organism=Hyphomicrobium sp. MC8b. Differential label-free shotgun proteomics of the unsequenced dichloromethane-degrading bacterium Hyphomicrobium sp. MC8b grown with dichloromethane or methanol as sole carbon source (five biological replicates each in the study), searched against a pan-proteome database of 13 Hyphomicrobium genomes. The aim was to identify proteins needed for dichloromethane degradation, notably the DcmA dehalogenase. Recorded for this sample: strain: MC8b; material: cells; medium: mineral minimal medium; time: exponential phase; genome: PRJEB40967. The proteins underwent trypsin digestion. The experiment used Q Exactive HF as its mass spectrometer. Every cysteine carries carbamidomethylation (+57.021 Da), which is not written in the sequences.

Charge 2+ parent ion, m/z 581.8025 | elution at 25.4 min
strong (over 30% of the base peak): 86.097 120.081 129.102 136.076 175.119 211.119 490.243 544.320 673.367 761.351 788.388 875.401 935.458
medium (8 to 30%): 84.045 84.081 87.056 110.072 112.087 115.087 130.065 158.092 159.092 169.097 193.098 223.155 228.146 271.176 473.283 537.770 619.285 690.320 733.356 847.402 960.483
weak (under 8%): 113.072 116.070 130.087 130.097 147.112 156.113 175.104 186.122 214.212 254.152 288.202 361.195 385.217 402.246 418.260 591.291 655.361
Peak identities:
* 175.119 = y1
* 288.202 = y2
* 402.246 = y3
* 473.283 = y4
* 544.320 = y5
* 673.367 = y6
* 788.388 = y7
* 935.458 = y8
* 228.146 = b2
* 490.243 = b4
* 619.285 = b5
* 690.320 = b6
* 761.351 = b7
* 875.401 = b8
* 158.092 = y1-NH3
* 271.176 = y2-NH3
* 385.217 = y3-NH3
* 537.770 = y9-NH3^2+
* 211.119 = b2-NH3
* 591.291 = a5
* 847.402 = a8
* 84.045 = imm. E-H2O
* 86.097 = imm. L/I
* 87.056 = imm. N
* 112.087 = imm. R-NH3
* 120.081 = imm. F
Putative peptide: ARFDEAANIR [99%]
Modifications: none; Chemical formula: C49H79N17O16; Monoisotopic mass: 1161.5891 Da; Precursor mass error: +1.2 ppm; Intensity explained: 72%; Cleavages seen: 8 of 9; Neutral mass: 1161.590 Da